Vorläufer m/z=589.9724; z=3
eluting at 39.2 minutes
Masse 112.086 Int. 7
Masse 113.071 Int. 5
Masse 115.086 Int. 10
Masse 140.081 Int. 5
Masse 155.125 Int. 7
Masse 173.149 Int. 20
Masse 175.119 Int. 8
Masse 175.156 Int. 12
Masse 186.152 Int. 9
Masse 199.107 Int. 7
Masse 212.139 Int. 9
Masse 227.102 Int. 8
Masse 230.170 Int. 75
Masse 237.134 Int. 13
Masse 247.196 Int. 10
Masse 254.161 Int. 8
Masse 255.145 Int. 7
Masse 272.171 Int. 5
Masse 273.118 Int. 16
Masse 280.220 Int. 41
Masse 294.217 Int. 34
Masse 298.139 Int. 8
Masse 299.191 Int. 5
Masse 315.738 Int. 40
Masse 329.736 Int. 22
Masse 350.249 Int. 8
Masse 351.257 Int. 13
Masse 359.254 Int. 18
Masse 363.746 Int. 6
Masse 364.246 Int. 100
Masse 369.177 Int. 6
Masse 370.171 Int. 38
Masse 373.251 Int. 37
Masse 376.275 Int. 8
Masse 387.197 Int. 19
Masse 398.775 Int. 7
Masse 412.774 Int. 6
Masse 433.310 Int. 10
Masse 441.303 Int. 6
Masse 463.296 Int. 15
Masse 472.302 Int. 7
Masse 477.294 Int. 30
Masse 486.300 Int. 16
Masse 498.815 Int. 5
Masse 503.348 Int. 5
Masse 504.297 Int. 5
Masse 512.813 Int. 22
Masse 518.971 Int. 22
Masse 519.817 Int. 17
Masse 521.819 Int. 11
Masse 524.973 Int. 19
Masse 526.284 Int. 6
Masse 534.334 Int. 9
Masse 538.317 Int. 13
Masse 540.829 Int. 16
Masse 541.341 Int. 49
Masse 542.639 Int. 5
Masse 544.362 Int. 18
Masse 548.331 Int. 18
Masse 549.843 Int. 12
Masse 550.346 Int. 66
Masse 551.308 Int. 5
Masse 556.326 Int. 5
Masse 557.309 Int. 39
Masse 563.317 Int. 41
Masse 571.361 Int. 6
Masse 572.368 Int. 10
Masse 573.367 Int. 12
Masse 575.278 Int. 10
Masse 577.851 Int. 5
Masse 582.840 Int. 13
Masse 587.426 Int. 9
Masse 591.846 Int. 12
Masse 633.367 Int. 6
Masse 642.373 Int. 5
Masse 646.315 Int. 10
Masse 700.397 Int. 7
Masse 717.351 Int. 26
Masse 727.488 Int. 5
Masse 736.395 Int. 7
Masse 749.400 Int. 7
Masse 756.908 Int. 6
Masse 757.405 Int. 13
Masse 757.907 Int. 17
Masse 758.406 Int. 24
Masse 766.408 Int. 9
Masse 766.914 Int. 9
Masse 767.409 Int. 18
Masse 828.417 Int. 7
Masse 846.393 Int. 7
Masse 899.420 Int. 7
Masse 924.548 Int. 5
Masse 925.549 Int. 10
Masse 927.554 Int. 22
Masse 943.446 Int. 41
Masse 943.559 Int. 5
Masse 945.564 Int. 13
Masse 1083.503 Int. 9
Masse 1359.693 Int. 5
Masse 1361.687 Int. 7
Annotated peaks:
175.12: y1 +R
828.42: y7
943.45: y8 +D
587.43: b1 +[TMT6plex]-K[TMT6plex]
294.22: b1^2+
329.74: b2^2+ +A
1083.50: y10-H3PO4
727.49: b3-H3PO4
364.25: b3-H3PO4^2+
557.31: prec-H3PO4^3+
112.09: imm(R-NH3)
230.17: intact tag
Rank 1: [TMT6plex]-K[TMT6plex]AS[Phospho]DNEEAPLR, probability 80%; [TMT6plex]-K[TMT6plex]AS[Phospho]DNEEALPR, probability 15%
These differ by one swap of neighbours.
Precursor neutral mass: 1766.895 Da

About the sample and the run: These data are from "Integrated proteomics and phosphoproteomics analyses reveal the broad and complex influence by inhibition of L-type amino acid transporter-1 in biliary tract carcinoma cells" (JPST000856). The material is from Homo sapiens. Experimental condition: strain: HuCCT1; material: biliary tract cancer cells; extract: IMAC phosphopeptide enrichment. The sample was digested using trypsin. Instrument of acquisition: Q Exactive.